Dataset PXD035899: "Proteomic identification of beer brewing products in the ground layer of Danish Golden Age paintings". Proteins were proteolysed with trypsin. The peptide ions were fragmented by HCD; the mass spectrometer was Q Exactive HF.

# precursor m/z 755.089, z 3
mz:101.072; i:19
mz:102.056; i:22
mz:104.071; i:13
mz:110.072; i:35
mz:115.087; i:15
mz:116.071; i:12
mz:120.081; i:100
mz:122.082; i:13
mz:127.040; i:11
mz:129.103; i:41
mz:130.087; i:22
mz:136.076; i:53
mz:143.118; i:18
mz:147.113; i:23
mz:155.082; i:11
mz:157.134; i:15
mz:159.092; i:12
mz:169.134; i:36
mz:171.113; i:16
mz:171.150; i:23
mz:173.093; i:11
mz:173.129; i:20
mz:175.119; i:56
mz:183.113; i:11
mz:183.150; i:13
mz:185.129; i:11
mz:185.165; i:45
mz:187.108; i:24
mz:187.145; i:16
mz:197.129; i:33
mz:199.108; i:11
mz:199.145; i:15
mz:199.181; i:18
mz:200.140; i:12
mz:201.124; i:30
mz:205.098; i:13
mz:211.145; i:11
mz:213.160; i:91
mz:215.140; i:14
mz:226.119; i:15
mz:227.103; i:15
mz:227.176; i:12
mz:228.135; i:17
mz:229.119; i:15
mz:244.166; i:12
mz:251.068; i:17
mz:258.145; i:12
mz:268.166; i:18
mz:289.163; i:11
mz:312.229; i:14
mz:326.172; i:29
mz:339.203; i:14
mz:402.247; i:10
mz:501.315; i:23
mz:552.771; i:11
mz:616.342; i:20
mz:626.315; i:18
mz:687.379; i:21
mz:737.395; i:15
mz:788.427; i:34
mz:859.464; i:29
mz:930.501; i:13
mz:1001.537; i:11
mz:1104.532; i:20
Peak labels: y1 (175.119) | y2 (289.163) | y3 (402.247) | y4 (501.315) | y5 (616.342) | y6 (687.379) | y7 (788.427) | y8 (859.464) | y9 (930.501) | y10 (1001.537) | b2 (213.160) | b3 (312.229) | a2 (185.165) | PVA internal (268.166) | EPV internal (326.172) | PVAA internal (339.203) | imm(E) (102.056)
Best hit: VLVPVAAGTEPVEAAATADVLNR
Reliability: 99%
Modifications: none; Theoretical neutral mass: 2262.2220 Da; Explained intensity: 33%; Cleavages seen: 12 of 22; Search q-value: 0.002; Stretches of unproven order: V1-L2, P4-E13